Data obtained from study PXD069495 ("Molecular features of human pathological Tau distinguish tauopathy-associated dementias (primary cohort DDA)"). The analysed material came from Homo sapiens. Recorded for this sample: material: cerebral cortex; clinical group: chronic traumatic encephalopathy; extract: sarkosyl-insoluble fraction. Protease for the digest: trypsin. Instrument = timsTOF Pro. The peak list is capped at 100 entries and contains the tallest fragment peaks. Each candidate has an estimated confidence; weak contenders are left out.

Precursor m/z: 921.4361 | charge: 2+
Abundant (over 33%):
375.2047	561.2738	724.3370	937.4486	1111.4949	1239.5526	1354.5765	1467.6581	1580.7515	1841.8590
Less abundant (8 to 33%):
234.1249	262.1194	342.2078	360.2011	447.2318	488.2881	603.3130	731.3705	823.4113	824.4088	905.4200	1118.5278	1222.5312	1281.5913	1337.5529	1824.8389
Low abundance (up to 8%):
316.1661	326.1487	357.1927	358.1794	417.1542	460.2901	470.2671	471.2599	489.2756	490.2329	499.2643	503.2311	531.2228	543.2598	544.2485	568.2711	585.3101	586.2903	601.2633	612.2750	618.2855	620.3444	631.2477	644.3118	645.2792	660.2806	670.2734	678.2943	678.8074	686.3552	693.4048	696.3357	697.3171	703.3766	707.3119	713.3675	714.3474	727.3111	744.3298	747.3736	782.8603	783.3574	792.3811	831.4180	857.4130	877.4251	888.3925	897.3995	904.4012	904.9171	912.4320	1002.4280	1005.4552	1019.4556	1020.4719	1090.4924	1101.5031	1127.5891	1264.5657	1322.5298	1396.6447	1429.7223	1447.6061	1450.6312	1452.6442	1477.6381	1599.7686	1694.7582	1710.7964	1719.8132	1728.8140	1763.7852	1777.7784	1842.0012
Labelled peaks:
ion	m/z
y3	360.20
y4	447.23
y5	561.27
y6	724.34
y7	823.41
y8	937.45
y9	1111.49
y10	1239.55
y11	1354.58
y12	1467.66
y13	1580.75
b2	262.12
b3	375.20
b4	488.29
b5	603.31
b6	731.37
b7	905.42
b8	1019.46
b9	1118.53
b10	1281.59
y5-H2O	543.26
y5-NH3	544.25
y6-NH3	707.31
y10-NH3	1222.53
y11-NH3	1337.55
y12-NH3	1450.63
y14-NH3	1710.80
b3-H2O	357.19
b3-NH3	358.18
b4-NH3	471.26
b5-H2O	585.31
b5-NH3	586.29
b6-H2O	713.37
b6-NH3	714.35
b7-NH3	888.39
b8-NH3	1002.43
b9-NH3	1101.50
b10-NH3	1264.57
a2	234.12
a4	460.29
a6	703.38
a7	877.43
parent-H2O^2+	912.43
parent	1841.86
internal QC[+71.0371]N	417.15
internal LDQC[+71.0371]	531.22
Proposed peptide: NFILDQC[+71.0371]NVYNSGQR 99%
Mods: propionamide on C7 | Molecular formula: C78H120N24O26S | Monoisotopic mass: 1840.8526 Da | Mass error: +2.7 ppm | Bond coverage: 11 of 14 | Protein match: Heterogeneous nuclear ribonucleoprotein U-like protein 2 (HNRNPUL2, Q1KMD3) | Location: 532-546 | Order taken from the database: N1-F2, G13-R15